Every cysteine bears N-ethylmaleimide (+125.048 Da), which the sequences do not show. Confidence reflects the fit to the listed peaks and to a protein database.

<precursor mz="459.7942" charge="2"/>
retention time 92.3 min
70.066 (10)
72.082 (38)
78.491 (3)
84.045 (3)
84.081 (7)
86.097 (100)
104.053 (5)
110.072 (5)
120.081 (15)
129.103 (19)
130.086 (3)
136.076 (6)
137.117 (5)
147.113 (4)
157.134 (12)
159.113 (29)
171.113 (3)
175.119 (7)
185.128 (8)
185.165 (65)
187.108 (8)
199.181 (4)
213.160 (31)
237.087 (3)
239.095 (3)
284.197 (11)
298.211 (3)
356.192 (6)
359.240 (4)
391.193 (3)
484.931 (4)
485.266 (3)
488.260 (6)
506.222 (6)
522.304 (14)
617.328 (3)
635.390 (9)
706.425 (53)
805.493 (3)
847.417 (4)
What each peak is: y1 (175.119), y3 (359.240), y4 (522.304), y5 (635.390), y6 (706.425), y7 (805.493), b2 (213.160), b3 (284.197), a2 (185.165), internal AL-CO (157.134), internal VA (171.113), internal AL (185.128), imm V (72.082), imm L/I (86.097), imm Y (136.076)
ID: LVALYALR - 99%
PTMs: none
Molecular formula: C44H75N11O10
Calculated monoisotopic mass: 917.5698 Da
Intensity explained: 69%
Cleavages seen: 6 of 7
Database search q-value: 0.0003
Source protein: Vacuolar protein sorting-associated protein 45 (Vps45, Q9VHB5)
Neutral mass: 917.574 Da
Order not shown by the fragments: A6-L7

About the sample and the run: The sample material stems from Drosophila melanogaster. The sample was digested using trypsin. Run on Q Exactive Plus, fragmented with HCD.